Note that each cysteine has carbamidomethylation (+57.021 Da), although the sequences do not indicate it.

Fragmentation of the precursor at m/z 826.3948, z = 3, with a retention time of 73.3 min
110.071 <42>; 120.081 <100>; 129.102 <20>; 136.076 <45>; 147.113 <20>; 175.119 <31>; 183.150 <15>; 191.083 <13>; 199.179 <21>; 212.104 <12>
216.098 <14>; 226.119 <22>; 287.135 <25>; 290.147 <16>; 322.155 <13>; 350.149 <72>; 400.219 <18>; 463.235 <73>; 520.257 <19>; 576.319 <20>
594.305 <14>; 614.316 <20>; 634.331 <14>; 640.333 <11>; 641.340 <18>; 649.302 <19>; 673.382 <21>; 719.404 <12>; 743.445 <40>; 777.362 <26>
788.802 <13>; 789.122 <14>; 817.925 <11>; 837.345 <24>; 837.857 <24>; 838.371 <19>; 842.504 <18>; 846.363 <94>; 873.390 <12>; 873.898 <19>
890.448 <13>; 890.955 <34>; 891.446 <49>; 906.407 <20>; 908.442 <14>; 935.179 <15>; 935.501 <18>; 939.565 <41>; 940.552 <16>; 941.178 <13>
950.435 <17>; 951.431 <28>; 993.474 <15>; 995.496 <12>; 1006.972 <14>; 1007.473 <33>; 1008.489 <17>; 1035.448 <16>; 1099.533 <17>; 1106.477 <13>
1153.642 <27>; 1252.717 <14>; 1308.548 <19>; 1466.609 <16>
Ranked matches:
1) YWLIPIPQGTSDAEEQEMVDR (high, 99%)
PTMs: none
Calculated mass: 2476.1580 Da
Precursor error: +1.8 ppm
Share of listed intensity explained: 41%
Bonds covered: 15 of 20
Taxon: Scophthalmus maximus
Labelled peaks: {"imm(Y)": 136.076, "y1": 175.119, "int. QGT": 287.135, "y2": 290.147, "a2": 322.155, "b2": 350.149, "b3": 463.235, "y4": 520.257, "b4": 576.319, "y5": 649.302, "b5": 673.382, "y6": 777.362, "y15-H2O++": 837.345, "y15-NH3++": 837.857, "y15++": 846.363, "y7": 906.407, "y17++": 951.431, "y8": 1035.448, "y9": 1106.477, "y11": 1308.548, "y13": 1466.609}

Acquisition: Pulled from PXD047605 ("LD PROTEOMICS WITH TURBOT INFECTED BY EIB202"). Derived from Scophthalmus maximus. Conditions of this sample: material: liver lipid droplets; time: 48 hours post-injection; treatment: PBS injection (control). The digesting enzyme was trypsin. Recorded with HCD fragmentation (instrument: Q Exactive HF).